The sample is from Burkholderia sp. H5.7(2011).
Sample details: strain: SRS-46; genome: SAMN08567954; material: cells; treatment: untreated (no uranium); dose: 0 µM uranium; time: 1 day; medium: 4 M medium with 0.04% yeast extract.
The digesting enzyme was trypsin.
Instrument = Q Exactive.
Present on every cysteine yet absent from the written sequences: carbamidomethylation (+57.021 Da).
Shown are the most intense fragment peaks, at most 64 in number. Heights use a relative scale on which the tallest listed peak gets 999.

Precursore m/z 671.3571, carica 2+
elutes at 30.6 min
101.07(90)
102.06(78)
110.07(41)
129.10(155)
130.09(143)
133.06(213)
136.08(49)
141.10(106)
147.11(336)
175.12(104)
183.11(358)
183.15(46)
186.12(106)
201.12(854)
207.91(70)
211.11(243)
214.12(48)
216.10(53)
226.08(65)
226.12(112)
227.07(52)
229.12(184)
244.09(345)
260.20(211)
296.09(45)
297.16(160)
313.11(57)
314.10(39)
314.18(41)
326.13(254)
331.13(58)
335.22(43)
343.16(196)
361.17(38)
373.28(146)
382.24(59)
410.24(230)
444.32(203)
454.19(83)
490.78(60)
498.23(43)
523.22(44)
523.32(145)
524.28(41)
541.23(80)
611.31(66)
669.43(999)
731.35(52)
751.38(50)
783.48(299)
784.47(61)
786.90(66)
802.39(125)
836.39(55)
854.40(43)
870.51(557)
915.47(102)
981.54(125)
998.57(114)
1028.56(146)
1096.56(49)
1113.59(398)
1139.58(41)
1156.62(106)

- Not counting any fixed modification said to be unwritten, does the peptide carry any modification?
  None.

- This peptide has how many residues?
  12 amino acid residues.

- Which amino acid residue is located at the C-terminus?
  Residue: lysine (K).

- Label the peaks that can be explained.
  y1 +K = 147.11, y2 +I = 260.20, y3 +L = 373.28, y4 +A = 444.32, y6 +PQ = 669.43, y6++ = 335.22, y7 +N = 783.48, y8 +S = 870.51, y9 +Q = 998.57, y10 +D = 1113.59, b2 +EV = 229.12, y1-H2O = 129.10, y1-NH3 = 130.09, y9-NH3 = 981.54, y9-H2O++ = 490.78, b2-H2O = 211.11, b3-H2O = 326.13, b4-H2O = 454.19, b5-H2O = 541.23, a1 = 102.06, a2 = 201.12, int QS = 216.10, int PQ = 226.12, int DQ = 244.09, int PQA = 297.16, int DQS-H2O = 313.11, int DQS = 331.13, int VDQ = 343.16, int PQAL = 410.24, int PQALI = 523.32, imm. Q = 101.07

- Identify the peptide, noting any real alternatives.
  EVDQSNPQALIK
How sure: high
Lower-ranked matches: none